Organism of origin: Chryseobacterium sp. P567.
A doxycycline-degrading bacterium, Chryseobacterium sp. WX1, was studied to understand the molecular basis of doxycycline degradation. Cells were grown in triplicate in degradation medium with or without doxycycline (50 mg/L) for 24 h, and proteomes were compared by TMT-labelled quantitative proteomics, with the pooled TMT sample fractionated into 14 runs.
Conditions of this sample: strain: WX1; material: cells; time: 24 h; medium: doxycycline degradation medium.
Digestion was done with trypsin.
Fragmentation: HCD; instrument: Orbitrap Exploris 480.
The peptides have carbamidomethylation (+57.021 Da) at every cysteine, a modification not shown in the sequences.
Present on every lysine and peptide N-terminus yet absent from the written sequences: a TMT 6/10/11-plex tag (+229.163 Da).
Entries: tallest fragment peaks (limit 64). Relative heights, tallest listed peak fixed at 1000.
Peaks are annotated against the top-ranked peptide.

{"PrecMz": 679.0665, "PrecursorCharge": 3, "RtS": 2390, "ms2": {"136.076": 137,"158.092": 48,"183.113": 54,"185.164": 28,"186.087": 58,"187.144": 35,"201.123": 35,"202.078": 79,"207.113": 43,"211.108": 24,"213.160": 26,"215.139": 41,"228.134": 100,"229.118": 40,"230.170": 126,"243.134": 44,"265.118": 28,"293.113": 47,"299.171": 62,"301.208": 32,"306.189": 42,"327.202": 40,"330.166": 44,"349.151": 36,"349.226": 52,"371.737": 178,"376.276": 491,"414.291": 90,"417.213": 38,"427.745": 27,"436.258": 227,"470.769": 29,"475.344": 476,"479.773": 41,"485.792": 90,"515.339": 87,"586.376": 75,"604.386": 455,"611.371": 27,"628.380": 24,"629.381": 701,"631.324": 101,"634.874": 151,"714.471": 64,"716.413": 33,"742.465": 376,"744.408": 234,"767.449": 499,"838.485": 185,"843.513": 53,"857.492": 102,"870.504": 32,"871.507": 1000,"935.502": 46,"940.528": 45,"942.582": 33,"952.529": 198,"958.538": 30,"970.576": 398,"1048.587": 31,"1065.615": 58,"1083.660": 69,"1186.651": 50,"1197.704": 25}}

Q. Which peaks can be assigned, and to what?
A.
376.28,y1
475.34,y2
604.39,y3
767.45,y4
838.49,y5
952.53,y6
1065.62,y7
301.21,b1
414.29,b2
515.34,b3
629.38,b4
742.47,b5
871.51,b6
970.58,b7
1083.66,b8
1197.70,b9
586.38,y3-H2O
935.50,y6-NH3
1048.59,y7-NH3
611.37,b4-H2O
714.47,a5
843.51,a6
942.58,a7
158.09,int NA-CO
185.16,int VL-CO
186.09,int NA
187.14,int LT-CO
201.12,int EV-CO
211.11,int EV-H2O
213.16,int VL
215.14,int LT
228.13,int NI
229.12,int EV
243.13,int IE
265.12,int YE-CO
293.11,int YE
299.17,int LNA
327.20,int VLN
349.15,int NAY
136.08,Imm-Y
230.17,tag ion

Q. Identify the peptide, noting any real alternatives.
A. ALTNIEVLNAYEVK [99%]

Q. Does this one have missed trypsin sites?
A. None.

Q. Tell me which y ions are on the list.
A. y1, y2, y3, y4, y5, y6 and y7.

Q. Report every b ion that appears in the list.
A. b1, b2, b3, b4, b5, b6, b7, b8 and b9.